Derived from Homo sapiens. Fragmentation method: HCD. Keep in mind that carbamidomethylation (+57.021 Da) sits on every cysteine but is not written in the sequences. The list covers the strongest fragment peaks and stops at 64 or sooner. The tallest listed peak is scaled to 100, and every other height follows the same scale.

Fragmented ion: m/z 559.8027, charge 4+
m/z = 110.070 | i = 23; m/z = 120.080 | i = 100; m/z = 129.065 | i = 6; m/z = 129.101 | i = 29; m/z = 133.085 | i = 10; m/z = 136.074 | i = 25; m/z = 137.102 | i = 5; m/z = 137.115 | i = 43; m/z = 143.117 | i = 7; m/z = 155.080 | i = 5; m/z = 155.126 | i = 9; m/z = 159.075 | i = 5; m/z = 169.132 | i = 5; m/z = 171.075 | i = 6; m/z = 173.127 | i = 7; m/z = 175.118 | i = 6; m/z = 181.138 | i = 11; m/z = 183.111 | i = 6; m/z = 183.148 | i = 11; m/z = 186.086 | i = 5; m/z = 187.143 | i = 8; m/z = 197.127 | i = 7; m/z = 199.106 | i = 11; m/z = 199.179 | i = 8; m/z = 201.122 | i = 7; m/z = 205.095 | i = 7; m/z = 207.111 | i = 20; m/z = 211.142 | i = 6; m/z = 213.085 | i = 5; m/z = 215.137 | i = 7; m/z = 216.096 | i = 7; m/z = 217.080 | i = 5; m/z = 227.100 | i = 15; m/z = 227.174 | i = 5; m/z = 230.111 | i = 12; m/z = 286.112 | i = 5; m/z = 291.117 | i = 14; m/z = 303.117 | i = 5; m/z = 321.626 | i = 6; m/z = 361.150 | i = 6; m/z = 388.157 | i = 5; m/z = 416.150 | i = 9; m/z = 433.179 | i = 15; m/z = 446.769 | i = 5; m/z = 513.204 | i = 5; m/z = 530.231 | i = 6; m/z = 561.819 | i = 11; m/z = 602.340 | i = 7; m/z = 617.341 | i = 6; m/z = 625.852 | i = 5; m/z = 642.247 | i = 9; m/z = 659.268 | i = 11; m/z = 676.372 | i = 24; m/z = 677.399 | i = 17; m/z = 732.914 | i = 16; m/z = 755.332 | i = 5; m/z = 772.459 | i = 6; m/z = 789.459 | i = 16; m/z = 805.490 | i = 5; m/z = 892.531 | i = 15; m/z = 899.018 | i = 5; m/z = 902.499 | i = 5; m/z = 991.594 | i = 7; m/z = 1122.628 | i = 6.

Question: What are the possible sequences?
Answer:
#1 FGGGNPELLTQMVSKGFLGRK | high, 99%

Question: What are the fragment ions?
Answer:
mz,ion
120.080,immonium F
129.101,y1-H2O
676.372,y12++
677.399,y6
789.459,y14++
732.914,y13++
433.179,b5
892.531,y8
227.100,internal PE
230.111,internal TQ
659.268,b7
199.106,internal PE-CO
561.819,y10++
642.247,b7-NH3
416.150,b5-NH3
199.179,internal LL-CO
187.143,internal LT-CO
215.137,internal LT
197.127,internal LT-H2O
205.095,b2
991.594,y9
617.341,y11-NH3++
530.231,b6
1122.628,y10
361.150,internal TQM
446.769,y8++
902.499,y16++
513.204,b6-NH3
755.332,b8-NH3
805.490,y7
286.112,internal GGGN
625.852,y11++
227.174,internal LL

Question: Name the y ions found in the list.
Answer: y6, y7, y8, y9, y10, y11, y12, y13, y14 and y16.